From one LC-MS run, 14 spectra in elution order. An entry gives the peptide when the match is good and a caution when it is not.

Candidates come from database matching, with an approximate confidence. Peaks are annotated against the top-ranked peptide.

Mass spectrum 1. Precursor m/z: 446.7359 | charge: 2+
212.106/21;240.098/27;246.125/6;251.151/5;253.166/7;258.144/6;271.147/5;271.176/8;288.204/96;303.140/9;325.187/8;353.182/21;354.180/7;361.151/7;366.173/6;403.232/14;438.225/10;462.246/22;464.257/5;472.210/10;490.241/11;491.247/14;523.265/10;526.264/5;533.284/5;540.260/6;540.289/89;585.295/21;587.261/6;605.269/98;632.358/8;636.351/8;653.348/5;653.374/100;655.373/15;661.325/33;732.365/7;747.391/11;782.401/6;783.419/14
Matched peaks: 288.204: y2 | 403.232: y3 | 540.289: y4 | 653.374: y5 | 240.098: b2 | 353.182: b3 | 490.241: b4 | 605.269: b5 | 303.140: b5++ | 271.176: y2-NH3 | 523.265: y4-NH3 | 636.351: y5-NH3 | 587.261: b5-H2O | 212.106: a2 | 325.187: a3 | 462.246: a4 | 438.225: precursor-NH3++ | 251.151: internal-IH
Sequence: QE[-18.0106]IHDLR (0.85) / something else (0.15)
Precursor error: +1.1 ppm
Explained intensity: 73%
Backbone bonds with an ion: 4 of 6
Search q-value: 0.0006

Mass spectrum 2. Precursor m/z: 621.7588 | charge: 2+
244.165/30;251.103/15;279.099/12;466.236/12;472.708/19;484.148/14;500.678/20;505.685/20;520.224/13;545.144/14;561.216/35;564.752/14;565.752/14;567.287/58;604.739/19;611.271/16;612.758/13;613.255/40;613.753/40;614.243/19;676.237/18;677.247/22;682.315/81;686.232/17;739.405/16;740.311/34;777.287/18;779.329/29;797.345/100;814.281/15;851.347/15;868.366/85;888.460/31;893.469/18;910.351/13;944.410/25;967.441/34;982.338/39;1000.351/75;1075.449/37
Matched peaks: no ion series assigned
Sequence: no peptide assigned

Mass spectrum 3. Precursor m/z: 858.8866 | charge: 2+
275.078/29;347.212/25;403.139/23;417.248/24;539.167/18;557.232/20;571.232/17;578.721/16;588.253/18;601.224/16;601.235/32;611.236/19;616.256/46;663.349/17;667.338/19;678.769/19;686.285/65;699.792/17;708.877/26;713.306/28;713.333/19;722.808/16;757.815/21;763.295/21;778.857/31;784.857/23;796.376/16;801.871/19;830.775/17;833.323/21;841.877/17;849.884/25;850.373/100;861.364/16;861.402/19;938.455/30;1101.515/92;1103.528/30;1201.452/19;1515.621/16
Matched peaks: 417.248: y5 | 667.338: y7 | 796.376: y8 | 938.455: y10 | 1101.515: y11 | 778.857: y15++ | 275.078: b2 | 403.139: b3 | 616.256: b5 | 1201.452: b10 | 713.333: y14-NH3++ | 833.323: b7-NH3 | 588.253: a5 | 849.884: precursor-H2O++ | 850.373: precursor-NH3++
Sequence: C[+57.0215]NQNVYAAEEVAAAGK plus a sodium ion in place of a proton (+21.982 Da), site not determined (0.90)

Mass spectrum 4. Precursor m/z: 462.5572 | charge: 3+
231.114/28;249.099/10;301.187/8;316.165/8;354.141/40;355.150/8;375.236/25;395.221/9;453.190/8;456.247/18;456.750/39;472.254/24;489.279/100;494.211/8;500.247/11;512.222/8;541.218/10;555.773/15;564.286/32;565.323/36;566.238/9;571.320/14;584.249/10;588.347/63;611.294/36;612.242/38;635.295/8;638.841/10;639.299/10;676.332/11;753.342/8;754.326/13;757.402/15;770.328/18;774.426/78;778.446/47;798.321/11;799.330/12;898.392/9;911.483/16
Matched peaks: 375.236: y3 | 489.279: y4 | 588.347: y5 | 774.426: y6 | 911.483: y7 | 456.247: y7++ | 564.286: y9++ | 612.242: b5 | 798.321: b6 | 472.254: y4-NH3 | 571.320: y5-NH3 | 757.402: y6-NH3 | 555.773: y9-NH3++ | 231.114: a2 | 584.249: a5 | 770.328: a6 | 354.141: internal-SEH | 453.190: internal-EHW
Sequence: [-18.0106]-EFSEHWVNTVR (0.70) / something else (0.30)

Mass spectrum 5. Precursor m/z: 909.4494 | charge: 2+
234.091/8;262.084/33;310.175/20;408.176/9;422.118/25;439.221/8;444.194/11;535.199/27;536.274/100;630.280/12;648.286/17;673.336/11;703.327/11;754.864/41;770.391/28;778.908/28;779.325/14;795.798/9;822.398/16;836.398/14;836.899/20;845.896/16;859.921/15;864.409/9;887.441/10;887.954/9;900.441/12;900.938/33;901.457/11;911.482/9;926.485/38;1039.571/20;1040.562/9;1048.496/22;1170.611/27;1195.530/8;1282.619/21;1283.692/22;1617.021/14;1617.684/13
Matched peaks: 310.175: y2 | 439.221: y3 | 536.274: y4 | 673.336: y5 | 770.391: y6 | 1039.571: y8 | 1170.611: y9 | 1283.692: y10 | 778.908: y12++ | 262.084: b2 | 422.118: b3 | 535.199: b4 | 648.286: b5 | 779.325: b6 | 1048.496: b8 | 1282.619: b10 | 754.864: b12++ | 836.398: b13++ | 630.280: b5-H2O | 234.091: a2 | 900.441: precursor-H2O++ | 900.938: precursor-NH3++ | 836.899: b13++ isotope
Sequence: TC[+57.0215]C[+57.0215]LLMVR[+14.0157]PHPEYK (0.80) / something else (0.20)

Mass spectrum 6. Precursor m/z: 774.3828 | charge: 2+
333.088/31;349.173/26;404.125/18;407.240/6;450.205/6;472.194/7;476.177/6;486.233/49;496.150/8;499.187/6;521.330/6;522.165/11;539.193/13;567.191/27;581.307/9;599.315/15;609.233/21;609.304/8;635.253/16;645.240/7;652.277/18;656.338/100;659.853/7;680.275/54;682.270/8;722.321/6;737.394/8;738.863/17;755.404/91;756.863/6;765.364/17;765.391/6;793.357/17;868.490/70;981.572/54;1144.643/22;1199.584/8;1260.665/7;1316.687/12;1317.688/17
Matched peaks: no ion series assigned
Sequence: no confident match

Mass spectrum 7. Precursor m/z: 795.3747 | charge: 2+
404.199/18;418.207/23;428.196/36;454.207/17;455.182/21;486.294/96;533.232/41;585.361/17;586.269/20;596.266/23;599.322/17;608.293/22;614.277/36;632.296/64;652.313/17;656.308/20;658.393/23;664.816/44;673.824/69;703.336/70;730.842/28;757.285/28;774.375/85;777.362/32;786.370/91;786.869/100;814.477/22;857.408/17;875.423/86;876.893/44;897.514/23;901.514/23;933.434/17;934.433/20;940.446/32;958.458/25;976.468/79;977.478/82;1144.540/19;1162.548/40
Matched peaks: 418.207: y3 | 533.232: y4 | 632.296: y5 | 703.336: y6 | 774.375: y7 | 875.423: y8 | 976.468: y9 | 1162.548: y10 | 673.824: y12++ | 428.196: b4 | 614.277: b5 | 958.458: b9 | 857.408: y8-H2O | 1144.540: y10-H2O | 664.816: y12-H2O++ | 596.266: b5-H2O | 940.446: b9-H2O | 786.370: precursor-H2O++ | 786.869: precursor-NH3++ | 977.478: y9 isotope
Sequence: GWT[-18.0106]TWTTAAVDNER (0.45) / GWTT[-18.0106]WTTAAVDNER (0.45)
The doubt is over which residue is modified.

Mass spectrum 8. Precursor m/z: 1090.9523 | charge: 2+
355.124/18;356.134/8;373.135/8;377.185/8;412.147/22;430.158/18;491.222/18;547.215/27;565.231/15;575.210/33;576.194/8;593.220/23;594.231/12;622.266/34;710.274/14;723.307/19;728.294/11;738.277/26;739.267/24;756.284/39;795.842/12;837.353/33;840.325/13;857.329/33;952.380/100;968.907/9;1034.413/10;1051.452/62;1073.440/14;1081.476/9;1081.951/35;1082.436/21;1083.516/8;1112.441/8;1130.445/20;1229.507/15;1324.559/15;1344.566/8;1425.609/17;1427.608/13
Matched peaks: no ion series assigned
Sequence: unknown

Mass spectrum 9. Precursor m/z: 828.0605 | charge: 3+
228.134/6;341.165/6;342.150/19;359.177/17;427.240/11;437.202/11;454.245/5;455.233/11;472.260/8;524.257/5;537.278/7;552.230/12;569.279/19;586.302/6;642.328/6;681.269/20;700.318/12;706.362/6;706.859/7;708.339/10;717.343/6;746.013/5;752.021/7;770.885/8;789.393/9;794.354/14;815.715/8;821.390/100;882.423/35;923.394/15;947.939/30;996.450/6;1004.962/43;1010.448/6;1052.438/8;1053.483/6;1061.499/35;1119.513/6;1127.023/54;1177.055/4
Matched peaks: 437.202: y3 | 552.230: y4 | 681.269: y5 | 794.354: y6 | 923.394: y7 | 1052.438: y8 | 228.134: b2 | 359.177: b3 | 472.260: b4 | 586.302: b5 | 1053.483: y17-H2O++ | 1119.513: y18-NH3++ | 341.165: b3-H2O | 342.150: b3-NH3 | 454.245: b4-H2O | 455.233: b4-NH3 | 569.279: b5-NH3 | 706.859: b12-H2O++
Sequence: QVMLNM[+15.9949]GE[+14.0157]K[+14.0157]LNQEELEDMMR (0.70) / QVMLNM[+15.9949]GE[+14.0157]KLNQE[+14.0157]ELEDMMR (0.10) / something else (0.20)
The doubt is over which residue is modified.

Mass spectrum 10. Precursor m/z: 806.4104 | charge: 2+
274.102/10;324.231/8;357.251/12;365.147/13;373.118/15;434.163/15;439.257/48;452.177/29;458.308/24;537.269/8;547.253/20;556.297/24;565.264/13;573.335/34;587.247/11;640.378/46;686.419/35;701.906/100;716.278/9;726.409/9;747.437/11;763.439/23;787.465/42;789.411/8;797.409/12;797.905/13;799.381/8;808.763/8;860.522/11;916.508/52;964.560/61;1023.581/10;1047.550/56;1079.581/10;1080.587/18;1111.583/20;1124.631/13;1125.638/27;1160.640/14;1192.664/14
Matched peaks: 357.251: y3 | 1125.638: y9 | 373.118: b3 | 587.247: b5 | 797.409: precursor-NH3++ | 797.905: precursor-NH3++ isotope
Sequence: C[+57.0215]PDITYIYDLPLK selected as M+1 (0.40) / something else (0.60)

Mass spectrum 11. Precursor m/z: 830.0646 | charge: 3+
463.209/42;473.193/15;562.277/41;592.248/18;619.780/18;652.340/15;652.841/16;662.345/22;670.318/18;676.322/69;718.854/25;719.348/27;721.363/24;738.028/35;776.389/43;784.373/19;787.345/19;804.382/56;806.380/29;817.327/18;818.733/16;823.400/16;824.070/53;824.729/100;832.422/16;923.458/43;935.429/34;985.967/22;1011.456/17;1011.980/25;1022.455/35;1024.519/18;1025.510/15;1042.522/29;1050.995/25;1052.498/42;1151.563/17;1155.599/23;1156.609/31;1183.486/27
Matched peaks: 463.209: y3 | 562.277: y4 | 676.322: y5 | 804.382: y6 | 1042.522: b9 | 1155.599: b10 | 787.345: y6-NH3 | 776.389: b7-H2O | 923.458: b8-H2O | 1024.519: b9-H2O | 1156.609: b10 isotope
Sequence: ILDHLSDFTLFFSM[+15.9949]QNVC[+57.0215]QR selected as M+1 (0.85) / ILDH[+15.9949]LSDFTLFFSMQNVC[+57.0215]QR selected as M+1 (0.05)
The doubt is over which residue is modified.
Explained intensity: 35%
Backbone bonds with an ion: 6 of 19
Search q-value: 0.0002

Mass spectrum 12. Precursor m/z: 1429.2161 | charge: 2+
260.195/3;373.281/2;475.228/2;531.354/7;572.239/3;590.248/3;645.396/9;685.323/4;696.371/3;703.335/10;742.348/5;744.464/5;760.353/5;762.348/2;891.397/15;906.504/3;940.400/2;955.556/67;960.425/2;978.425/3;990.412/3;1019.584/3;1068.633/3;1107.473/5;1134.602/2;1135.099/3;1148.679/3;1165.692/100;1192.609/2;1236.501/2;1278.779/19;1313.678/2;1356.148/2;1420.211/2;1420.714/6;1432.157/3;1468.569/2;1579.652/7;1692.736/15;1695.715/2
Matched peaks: no ion series assigned
Sequence: none found

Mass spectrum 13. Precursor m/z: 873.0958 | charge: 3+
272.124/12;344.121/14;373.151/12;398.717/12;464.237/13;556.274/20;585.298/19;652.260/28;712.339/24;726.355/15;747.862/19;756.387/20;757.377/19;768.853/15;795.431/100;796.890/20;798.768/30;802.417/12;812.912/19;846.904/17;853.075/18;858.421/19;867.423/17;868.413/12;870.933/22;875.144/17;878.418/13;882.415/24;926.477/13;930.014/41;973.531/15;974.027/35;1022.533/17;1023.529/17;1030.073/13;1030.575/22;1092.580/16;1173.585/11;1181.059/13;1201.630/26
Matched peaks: 585.298: y4 | 795.431: y6 | 926.477: y7 | 756.387: y12++ | 812.912: y13++ | 882.415: y14++ | 1173.585: y19++ | 272.124: b3 | 1022.533: y8-NH3 | 747.862: y12-NH3++ | 867.423: precursor-NH3+++ | 1023.529: y8-NH3 isotope
Sequence: GVDLDQLLDLNTEQLMPLLHC[+57.0215]R with an aluminium ion in place of three protons (+23.958 Da); the site is not settled (0.35) / GVDLDQLLDLNTEQLMPLIHC[+57.0215]R and an aluminium ion in place of three protons (+23.958 Da), position not fixed by the fragments (0.05) / something else (0.60)
Leucine and isoleucine cannot be told apart here.

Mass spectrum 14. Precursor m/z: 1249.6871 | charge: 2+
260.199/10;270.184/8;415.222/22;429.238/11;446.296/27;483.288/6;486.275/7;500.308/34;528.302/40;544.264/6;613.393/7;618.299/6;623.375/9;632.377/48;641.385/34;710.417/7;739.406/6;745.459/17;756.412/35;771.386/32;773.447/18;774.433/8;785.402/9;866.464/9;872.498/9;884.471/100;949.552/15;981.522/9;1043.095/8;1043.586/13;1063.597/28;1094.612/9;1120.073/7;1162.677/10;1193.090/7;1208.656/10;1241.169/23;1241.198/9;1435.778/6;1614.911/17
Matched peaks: 260.199: y2 | 446.296: y4 | 632.377: y5 | 745.459: y6 | 949.552: y8 | 1063.597: y9 | 1162.677: y10 | 1614.911: y14 | 415.222: b4 | 528.302: b5 | 641.385: b6 | 756.412: b7 | 884.471: b8 | 981.522: b9 | 1094.612: b10 | 1208.656: b11 | 1435.778: b13 | 623.375: b6-H2O | 866.464: b8-H2O | 500.308: a5 | 613.393: a6 | 1241.169: precursor-NH3++ | 486.275: internal-IWSV
Sequence: ALSE[+14.0157]ILDQPLNQVNGFIWSVLK (0.85) / something else (0.15)
Precursor error: +0.6 ppm
Explained intensity: 75%
Backbone bonds with an ion: 15 of 21
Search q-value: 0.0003

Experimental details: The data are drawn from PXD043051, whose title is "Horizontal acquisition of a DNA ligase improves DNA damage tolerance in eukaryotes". The sample was obtained from Adineta vaga. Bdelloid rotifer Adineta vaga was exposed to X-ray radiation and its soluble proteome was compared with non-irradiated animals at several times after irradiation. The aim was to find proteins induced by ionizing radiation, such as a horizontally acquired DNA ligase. Enzyme: trypsin. Instrument | timsTOF Pro.